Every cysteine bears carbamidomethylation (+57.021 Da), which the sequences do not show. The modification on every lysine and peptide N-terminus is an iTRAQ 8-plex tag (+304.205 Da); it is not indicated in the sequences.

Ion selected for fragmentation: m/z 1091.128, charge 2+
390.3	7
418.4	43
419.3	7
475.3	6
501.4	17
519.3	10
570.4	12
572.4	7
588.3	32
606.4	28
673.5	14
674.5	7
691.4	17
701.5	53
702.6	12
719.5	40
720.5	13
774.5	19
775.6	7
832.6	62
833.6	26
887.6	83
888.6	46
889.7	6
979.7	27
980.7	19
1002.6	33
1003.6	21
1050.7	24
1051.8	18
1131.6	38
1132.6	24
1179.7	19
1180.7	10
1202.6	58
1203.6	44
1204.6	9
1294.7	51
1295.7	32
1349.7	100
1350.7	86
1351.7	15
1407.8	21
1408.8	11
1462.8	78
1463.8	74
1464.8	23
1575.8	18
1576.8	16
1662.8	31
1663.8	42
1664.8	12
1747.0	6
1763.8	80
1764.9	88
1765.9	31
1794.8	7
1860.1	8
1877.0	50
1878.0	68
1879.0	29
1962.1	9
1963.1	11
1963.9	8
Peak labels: 390.3 (a_1), 418.4 (b_1), 419.3 (b_1 isotope), 501.4 (b_2-H2O), 519.3 (b_2), 572.4 (y_5), 588.3 (b_3-H2O), 606.4 (b_3), 673.5 (y_6), 674.5 (y_6 isotope), 691.4 (a_4), 701.5 (b_4-H2O), 702.6 (b_4-H2O isotope), 719.5 (b_4), 720.5 (b_4 isotope), 774.5 (y_7), 775.6 (y_7 isotope), 832.6 (b_5), 833.6 (b_5 isotope), 887.6 (y_8), 888.6 (y_8 isotope), 979.7 (b_6), 980.7 (b_6 isotope), 1002.6 (y_9), 1003.6 (y_9 isotope), 1050.7 (b_7), 1051.8 (b_7 isotope), 1131.6 (y_10), 1132.6 (y_10 isotope), 1179.7 (b_8), 1180.7 (b_8 isotope), 1202.6 (y_11), 1203.6 (y_11 isotope), 1294.7 (b_9), 1295.7 (b_9 isotope), 1349.7 (y_12), 1350.7 (y_12 isotope), 1407.8 (b_10), 1408.8 (b_10 isotope), 1462.8 (y_13), 1463.8 (y_13 isotope), 1575.8 (y_14), 1576.8 (y_14 isotope), 1662.8 (y_15), 1747.0 (y_16-NH3), 1763.8 (y_16), 1764.9 (y_16 isotope)
Call: LTSIIFAEDITTGQVLR
Probability: 0.99
PTMs: only the fixed ones
Chemical formula: C91[13C]7H165N24[15N]O30
Share of listed intensity explained: 82%
Protein: Nuclear pore membrane glycoprotein 210 (Nup210, P11654)
Location: 92-108
Measured neutral mass: 2180.241 Da

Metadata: Species sampled: Rattus rattus. Conditions of this sample: material: INS-1E insulinoma cells; strain: INS-1E. The proteins had been digested by trypsin. Fragmentation: CID; instrument: LTQ Orbitrap Velos. MS2 resolution: low (0.5 m/z tolerance).